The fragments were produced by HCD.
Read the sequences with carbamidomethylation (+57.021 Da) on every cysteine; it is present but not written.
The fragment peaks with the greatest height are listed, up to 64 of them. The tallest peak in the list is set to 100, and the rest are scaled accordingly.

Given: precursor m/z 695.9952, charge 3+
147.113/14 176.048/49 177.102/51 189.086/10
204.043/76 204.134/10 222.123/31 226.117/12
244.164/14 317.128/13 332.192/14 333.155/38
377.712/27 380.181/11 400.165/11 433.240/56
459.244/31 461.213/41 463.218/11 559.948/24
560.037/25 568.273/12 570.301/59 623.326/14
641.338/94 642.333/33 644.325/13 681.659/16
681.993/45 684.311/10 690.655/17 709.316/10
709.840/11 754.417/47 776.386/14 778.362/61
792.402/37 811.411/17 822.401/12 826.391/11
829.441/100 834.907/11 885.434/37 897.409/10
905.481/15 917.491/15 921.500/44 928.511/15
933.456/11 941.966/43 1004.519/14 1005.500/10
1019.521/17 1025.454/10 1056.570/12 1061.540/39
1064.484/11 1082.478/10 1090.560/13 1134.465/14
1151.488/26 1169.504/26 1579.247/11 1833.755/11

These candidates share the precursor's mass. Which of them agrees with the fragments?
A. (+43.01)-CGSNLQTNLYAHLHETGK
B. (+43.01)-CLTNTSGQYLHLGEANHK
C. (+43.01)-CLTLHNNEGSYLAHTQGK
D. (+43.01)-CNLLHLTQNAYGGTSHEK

Result: C, (+43.01)-CLTLHNNEGSYLAHTQGK.

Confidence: almost certain, 99%
Fragment annotation: 641.34 -> y6; 204.04 -> b1; 778.36 -> y14 2+; 570.30 -> y5; 433.24 -> y4; 176.05 -> a1; 754.42 -> y7; 941.97 -> y17 2+; 1061.54 -> y10; 885.43 -> y16 2+; 459.24 -> y8 2+; 377.71 -> y7 2+; 1169.50 -> b10; 1151.49 -> b10-H2O; 917.49 -> y8; 1004.52 -> y9; 147.11 -> y1; 332.19 -> y3; 623.33 -> y6-H2O; 317.13 -> b2; 400.17 -> b3-H2O; 834.91 -> y15 2+; 933.46 -> y17-NH3 2+; 709.84 -> y13 2+; 826.39 -> y15-NH3 2+; 1082.48 -> b9; 204.13 -> y2; 1025.45 -> b8